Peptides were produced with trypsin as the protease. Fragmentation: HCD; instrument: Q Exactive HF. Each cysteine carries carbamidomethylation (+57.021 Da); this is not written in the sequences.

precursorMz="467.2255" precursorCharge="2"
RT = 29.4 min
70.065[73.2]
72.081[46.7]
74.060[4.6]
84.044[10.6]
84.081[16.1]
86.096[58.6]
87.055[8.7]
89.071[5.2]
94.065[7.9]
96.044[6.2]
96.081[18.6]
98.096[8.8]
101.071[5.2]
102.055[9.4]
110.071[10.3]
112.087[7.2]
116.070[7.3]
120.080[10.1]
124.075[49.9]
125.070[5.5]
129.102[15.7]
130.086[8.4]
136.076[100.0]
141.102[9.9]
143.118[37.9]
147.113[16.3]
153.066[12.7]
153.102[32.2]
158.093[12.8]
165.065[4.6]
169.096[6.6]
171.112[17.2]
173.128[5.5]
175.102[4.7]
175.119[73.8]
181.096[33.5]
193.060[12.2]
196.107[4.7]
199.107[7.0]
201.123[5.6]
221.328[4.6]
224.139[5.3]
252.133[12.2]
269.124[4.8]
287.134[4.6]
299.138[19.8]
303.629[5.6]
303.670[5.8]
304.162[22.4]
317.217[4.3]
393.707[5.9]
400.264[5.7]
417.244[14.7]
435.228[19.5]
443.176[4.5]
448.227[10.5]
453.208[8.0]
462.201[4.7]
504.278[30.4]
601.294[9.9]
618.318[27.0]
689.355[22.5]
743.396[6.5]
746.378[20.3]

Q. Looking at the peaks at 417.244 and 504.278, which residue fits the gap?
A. Difference 87.034, in line with serine (S) (residue mass 87.032).

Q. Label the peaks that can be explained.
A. 72.081 is imm V; 84.081 is imm K-NH3; 129.102 is y1-H2O; 130.086 is y1-NH3; 147.113 is y1; 417.244 is y5; 504.278 is y6; 601.294 is y8-NH3; 618.318 is y8; 689.355 is y9

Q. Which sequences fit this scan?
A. [Acetyl]-MAAGGSGVGGK [99%]

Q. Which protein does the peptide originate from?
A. Ribosome biogenesis protein NOP53 (NOP53, Q9NZM5, Homo sapiens), residues 1 to 11.